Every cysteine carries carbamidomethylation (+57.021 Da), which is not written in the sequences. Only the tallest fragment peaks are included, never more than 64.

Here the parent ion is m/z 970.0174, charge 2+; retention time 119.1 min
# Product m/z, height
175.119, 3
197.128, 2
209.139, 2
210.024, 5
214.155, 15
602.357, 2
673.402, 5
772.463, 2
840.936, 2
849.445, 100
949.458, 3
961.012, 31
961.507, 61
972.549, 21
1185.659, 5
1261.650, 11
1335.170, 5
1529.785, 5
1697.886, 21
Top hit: QLPASEQNVAEVAGLKER (strong, 90%)
Mods: none | Elemental formula: C82H139N25O29 | Error: +1.6 ppm | Bond coverage: 8 of 17 | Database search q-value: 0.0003 | Protein match: Motility protein fimV (fimV, Q88LE1) | Taxon: Pseudomonas putida | Precursor neutral mass: 1938.020 Da | Order not fixed by the main ion series: Q1-L2, P3-A4, S5-Q7, N8-V9, A10-E11, G14-E17
Annotated peaks: y_1 = 175.12, a_2 = 214.16, y_5 = 602.36, y_6 = 673.40, y_7 = 772.46, y_16-NH3²⁺ = 840.94, y_16²⁺ = 849.45, b_9-H2O = 949.46, p-H2O²⁺ = 961.01, p-NH3²⁺ = 961.51, y_9 = 972.55, y_11 = 1185.66, y_14 = 1529.79, y_16 = 1697.89

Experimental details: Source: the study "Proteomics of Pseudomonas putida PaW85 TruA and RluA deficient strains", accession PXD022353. Organism of origin: Pseudomonas putida KT2440. Experimental condition: strain: PaW85 (KT2440 isogenic); material: whole cells; genotype: rluA deletion; medium: M9 glucose + casamino acids; time: mid-log phase. The protease used was trypsin. Analysis was carried out on LTQ Orbitrap XL.